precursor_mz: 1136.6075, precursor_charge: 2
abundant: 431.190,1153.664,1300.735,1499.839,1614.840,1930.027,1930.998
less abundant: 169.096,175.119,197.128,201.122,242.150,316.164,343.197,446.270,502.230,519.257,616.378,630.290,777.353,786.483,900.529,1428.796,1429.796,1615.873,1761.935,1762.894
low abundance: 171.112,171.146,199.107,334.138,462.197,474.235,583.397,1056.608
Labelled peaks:
175.119: y1
446.270: y4
616.378: y6
786.483: y8
900.529: y9
1056.608: y11
1153.664: y12
1300.735: y13
1428.796: y14
1499.839: y15
1614.840: y16
1761.935: y17
1930.027: y19
242.150: b3
343.197: b4
169.096: int(PA)
171.112: int(AV)
199.107: int(TP)
201.122: int(VT)
316.164: int(PAF)
334.138: int(AFD)
431.190: int(PAFD)
462.197: int(FDAQ)
502.230: int(PAFDA)
630.290: int(PAFDAQ)
1429.796: y14 M+1
Matches:
  AAVTPAFDAQFPGVNGLGISIAR | 99%
PTMs: none | Elemental formula: C103H162N28O30 | Calculated mass: 2271.2012 Da | Precursor error: -0.3 ppm | Share of listed intensity explained: 85% | Protein's organism: Glycine max | Precursor neutral mass: 2271.200 Da

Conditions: Species: Glycine max. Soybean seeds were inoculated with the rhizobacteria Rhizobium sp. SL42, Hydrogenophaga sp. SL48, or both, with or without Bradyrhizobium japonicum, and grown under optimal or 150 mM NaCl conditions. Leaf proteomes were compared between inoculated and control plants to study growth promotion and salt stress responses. Conditions of this sample: material: leaf; setting: growth chamber, vermiculite; time: 28 days after planting. Proteins were proteolysed with trypsin. Spectra from Q Exactive HF.